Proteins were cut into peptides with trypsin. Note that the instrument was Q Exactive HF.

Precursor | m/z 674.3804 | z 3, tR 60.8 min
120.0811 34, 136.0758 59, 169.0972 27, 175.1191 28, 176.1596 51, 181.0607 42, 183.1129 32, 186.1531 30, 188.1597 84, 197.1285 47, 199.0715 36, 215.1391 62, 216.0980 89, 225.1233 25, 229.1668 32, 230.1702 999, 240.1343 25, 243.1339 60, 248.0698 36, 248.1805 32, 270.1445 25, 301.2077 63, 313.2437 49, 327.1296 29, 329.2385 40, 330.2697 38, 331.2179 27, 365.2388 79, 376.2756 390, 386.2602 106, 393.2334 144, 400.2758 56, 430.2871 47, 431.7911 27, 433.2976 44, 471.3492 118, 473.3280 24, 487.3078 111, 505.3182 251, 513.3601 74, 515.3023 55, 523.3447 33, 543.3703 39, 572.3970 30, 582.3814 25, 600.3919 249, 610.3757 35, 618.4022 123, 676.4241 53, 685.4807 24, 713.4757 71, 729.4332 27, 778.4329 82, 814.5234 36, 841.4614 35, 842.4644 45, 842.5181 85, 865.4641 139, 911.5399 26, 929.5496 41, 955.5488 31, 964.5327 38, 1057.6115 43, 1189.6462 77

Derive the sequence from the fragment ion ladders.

A neutral mass of 2020.119 Da follows from the precursor at m/z 674.3804 with charge 3+.

y series from the C-terminal end, starting value H2O + H+ (19.018):
y1 376.2756: +357.2578 = K(+229.16)
y2 505.3182: +129.0426 = E
y3 618.4022: +113.0840 = L/I
y4 778.4329: +160.0307 = C(+57.02)
y5 865.4641: +87.0312 = S
y6 964.5327: +99.0686 = V
Between the last y ion and the whole peptide (MH+): 1056.59 = a gap that this step does not resolve

b ladder, read from the N-terminal end, beginning with a proton (1.007):
b2 471.3492: +470.3419 = possibly K(+229.16) + L/I
b3 600.3919: +129.0427 = E
b4 713.4757: +113.0838 = L/I
b5 842.5181: +129.0424 = E
b6 929.5496: +87.0315 = S
b7 1057.6115: +128.0619 = Q

What the steps support is (470.3419 Da)ELESQVSC[Carbamidomethyl]LEK[TMT6plex]; they leave the rest open. L is written for L/I.

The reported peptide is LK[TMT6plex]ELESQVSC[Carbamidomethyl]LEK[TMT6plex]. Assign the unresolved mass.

LK[TMT6plex] accounts for the 470.3419 gap (calc. 470.342).
The whole peptide comes to 2020.128 Da, against 2020.119 measured.

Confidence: 99%
Ions assigned: 376.2756 = y1, 505.3182 = y2, 618.4022 = y3, 778.4329 = y4, 865.4641 = y5, 964.5327 = y6, 471.3492 = b2, 600.3919 = b3, 713.4757 = b4, 842.5181 = b5, 929.5496 = b6, 1057.6115 = b7, 487.3078 = y2-H2O, 582.3814 = b3-H2O, 911.5399 = b6-H2O, 572.3970 = a3, 685.4807 = a4, 814.5234 = a5, 729.4332 = int K[TMT6plex]ELE, 230.1702 = intact tag